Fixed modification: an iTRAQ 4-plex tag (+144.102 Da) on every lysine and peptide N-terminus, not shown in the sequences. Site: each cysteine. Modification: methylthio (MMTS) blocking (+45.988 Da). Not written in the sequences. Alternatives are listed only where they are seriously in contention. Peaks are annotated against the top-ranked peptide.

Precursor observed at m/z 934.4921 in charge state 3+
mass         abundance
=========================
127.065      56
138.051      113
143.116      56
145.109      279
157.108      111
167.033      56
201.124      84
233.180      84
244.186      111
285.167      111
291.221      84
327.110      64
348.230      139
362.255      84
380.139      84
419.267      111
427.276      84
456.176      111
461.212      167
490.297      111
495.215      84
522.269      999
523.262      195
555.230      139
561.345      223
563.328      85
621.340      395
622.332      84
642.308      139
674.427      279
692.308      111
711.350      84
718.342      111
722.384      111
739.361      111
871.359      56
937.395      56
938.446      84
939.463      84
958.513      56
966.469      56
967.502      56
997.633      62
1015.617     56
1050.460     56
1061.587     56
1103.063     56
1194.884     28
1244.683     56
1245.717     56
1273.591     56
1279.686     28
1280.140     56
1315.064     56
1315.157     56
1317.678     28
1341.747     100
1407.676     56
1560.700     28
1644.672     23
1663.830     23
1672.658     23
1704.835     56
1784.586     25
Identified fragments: 348.230 (y2 +GK), 419.267 (y3 +A), 561.345 (y5 +AA), 674.427 (y6 +L), 1015.617 (y9 +EVL), 1244.683 (y12 +GGD), 1341.747 (y13 +P), 522.269 (b3 +VYD), 621.340 (b4 +V), 722.384 (b5 +T), 997.633 (y9-H2O), 1704.835 (y16-H2O), 1061.587 (b8-H2O), 495.215 (internal-LEDH), 145.109 (cleaved tag)
Candidate: VYDVTPFLEDHPGGDEVLLAAAGK (90%)
Formula: C122[13C]6H197N29[15N]2O39 | Precursor error: +0.6 ppm | Matched intensity: 45% | Source protein: Cytochrome b5 heme-binding domain-containing protein (COLO4_06262, A0A1R3KNK1) | Position in protein: 323-346 | Protein's organism: Corchorus olitorius | Neutral mass: 2800.454 Da | Order taken from the database: V1-D3, P6-H11, G13-D15, E16-L18, G23-K24

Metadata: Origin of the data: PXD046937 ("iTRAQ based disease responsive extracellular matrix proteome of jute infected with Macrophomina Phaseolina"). The sample material stems from Corchorus olitorius. Sample conditions: run type: fraction series; material: seedling extracellular matrix; extract: CaCl2-extracted cell wall proteins; itraq mix: uninfected control (114), Macrophomina phaseolina infected 24 h (115), 48 h (116), 96 h (117); fraction: SCX fraction 2. The peptides come from proteins digested with trypsin. The data come from TripleTOF 6600.